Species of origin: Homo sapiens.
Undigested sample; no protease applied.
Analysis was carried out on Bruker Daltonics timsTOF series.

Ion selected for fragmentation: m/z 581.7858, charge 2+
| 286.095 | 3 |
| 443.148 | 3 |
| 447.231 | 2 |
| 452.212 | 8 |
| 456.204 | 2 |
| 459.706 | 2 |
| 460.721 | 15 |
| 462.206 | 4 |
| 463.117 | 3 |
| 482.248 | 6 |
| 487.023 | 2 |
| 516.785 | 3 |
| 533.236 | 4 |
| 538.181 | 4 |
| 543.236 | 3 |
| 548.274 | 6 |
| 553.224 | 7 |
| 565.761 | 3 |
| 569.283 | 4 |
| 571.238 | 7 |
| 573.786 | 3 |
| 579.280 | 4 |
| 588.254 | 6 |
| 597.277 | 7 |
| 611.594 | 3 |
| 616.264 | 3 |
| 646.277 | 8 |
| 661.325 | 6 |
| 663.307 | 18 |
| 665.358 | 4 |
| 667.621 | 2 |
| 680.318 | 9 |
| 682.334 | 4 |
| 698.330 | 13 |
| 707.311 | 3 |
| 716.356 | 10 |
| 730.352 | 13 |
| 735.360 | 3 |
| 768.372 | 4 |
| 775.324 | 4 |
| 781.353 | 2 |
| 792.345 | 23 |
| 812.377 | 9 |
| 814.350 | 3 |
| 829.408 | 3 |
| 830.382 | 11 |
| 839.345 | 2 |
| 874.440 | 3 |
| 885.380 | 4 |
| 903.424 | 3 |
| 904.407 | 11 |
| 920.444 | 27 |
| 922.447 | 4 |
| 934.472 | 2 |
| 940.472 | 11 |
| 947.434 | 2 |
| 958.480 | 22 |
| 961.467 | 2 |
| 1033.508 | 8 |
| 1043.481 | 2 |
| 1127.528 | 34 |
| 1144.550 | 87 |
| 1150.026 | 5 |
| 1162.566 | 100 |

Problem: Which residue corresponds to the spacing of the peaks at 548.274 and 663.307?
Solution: Observed 115.033, residue mass 115.027, matched to aspartate (D).

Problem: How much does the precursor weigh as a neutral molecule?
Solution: By the relation M = (m/z − 1.00728) × 2, M is 1161.557 Da.

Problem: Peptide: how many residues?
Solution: 9 residues long.

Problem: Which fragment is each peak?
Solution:
| m/z | ion |
|---|---|
| 447.23 | y3 |
| 548.27 | y4 |
| 663.31 | y5 |
| 792.35 | y6 |
| 920.44 | y7 |
| 460.72 | y7^2+ |
| 1033.51 | y8 |
| 716.36 | b6 |
| 830.38 | b7 |
| 958.48 | b8 |
| 646.28 | y5-17 |
| 775.32 | y6-17 |
| 903.42 | y7-17 |
| 452.21 | y7-17^2+ |
| 482.25 | b4-18 |
| 597.28 | b5-18 |
| 698.33 | b6-18 |
| 812.38 | b7-18 |
| 940.47 | b8-18 |
| 1162.57 | precursor |

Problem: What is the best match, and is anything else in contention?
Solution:
1) EIKEDTNKW, 99%